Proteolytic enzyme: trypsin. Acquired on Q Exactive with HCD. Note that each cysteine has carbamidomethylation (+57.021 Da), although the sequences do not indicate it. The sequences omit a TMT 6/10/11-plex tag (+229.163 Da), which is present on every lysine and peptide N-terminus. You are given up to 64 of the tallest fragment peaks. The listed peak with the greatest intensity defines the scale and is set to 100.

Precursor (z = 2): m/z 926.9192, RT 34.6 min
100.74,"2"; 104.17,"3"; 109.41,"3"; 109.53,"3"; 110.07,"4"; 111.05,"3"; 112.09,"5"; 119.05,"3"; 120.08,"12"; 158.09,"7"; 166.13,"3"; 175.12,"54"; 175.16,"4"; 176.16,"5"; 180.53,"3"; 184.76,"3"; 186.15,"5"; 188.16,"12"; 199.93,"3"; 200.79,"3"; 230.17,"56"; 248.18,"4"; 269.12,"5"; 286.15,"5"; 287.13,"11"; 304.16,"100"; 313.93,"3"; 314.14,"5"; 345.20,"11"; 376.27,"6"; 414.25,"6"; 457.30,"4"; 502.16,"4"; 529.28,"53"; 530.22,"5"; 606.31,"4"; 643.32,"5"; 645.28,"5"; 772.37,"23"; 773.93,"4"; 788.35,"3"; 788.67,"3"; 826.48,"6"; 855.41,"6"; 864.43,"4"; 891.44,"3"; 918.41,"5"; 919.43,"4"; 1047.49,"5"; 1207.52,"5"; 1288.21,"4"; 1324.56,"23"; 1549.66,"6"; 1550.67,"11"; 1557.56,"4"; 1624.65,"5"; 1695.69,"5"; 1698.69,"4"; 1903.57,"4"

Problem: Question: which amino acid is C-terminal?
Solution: R = arginine.

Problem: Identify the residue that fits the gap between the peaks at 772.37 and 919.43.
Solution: The spacing comes out at 147.06. That corresponds to phenylalanine (F), residue mass 147.07.

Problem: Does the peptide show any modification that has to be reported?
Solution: No, nothing to report.

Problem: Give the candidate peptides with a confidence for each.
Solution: PSDGGEFQCVAGDER 0.99

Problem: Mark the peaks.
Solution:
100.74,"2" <?>; 104.17,"3" <?>; 109.41,"3" <?>; 109.53,"3" <?>; 110.07,"4" <?>; 111.05,"3" <?>; 112.09,"5" <Imm-R-NH3>; 119.05,"3" <?>; 120.08,"12" <Imm-F>; 158.09,"7" <y1-NH3>; 166.13,"3" <?>; 175.12,"54" <y1>; 175.16,"4" <?>; 176.16,"5" <?>; 180.53,"3" <?>; 184.76,"3" <?>; 186.15,"5" <?>; 188.16,"12" <?>; 199.93,"3" <?>; 200.79,"3" <?>; 230.17,"56" <tag ion>; 248.18,"4" <?>; 269.12,"5" <?>; 286.15,"5" <y2-H2O>; 287.13,"11" <y2-NH3>; 304.16,"100" <y2>; 313.93,"3" <?>; 314.14,"5" <?>; 345.20,"11" <?>; 376.27,"6" <?>; 414.25,"6" <b2>; 457.30,"4" <?>; 502.16,"4" <?>; 529.28,"53" <b3>; 530.22,"5" <y5-NH3>; 606.31,"4" <?>; 643.32,"5" <b5>; 645.28,"5" <?>; 772.37,"23" <b6>; 773.93,"4" <?>; 788.35,"3" <?>; 788.67,"3" <?>; 826.48,"6" <?>; 855.41,"6" <?>; 864.43,"4" <?>; 891.44,"3" <a7>; 918.41,"5" <precursor-NH3++>; 919.43,"4" <b7>; 1047.49,"5" <b8>; 1207.52,"5" <b9>; 1288.21,"4" <?>; 1324.56,"23" <y12>; 1549.66,"6" <?>; 1550.67,"11" <?>; 1557.56,"4" <?>; 1624.65,"5" <?>; 1695.69,"5" <?>; 1698.69,"4" <?>; 1903.57,"4" <?>

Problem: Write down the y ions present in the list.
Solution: y1, y2 and y12.